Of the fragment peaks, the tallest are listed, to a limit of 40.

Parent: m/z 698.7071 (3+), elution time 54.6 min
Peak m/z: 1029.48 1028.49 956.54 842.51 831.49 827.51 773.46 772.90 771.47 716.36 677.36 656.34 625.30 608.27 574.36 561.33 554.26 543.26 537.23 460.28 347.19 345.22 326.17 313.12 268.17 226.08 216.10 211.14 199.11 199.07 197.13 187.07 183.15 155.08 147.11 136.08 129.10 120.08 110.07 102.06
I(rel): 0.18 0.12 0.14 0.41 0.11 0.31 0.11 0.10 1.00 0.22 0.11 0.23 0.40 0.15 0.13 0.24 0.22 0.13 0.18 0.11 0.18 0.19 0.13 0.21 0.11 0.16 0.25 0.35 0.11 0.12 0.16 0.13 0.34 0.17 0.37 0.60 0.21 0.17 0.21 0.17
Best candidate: unidentified
Observed mass: 2093.099 Da

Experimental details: Derived from Saccharomyces cerevisiae. Conditions of this sample: material: mitochondria; genotype: wild type; method: Orbitrap Exploris 480, DDA positive mode. The protease here was trypsin. Ions fragmented via HCD.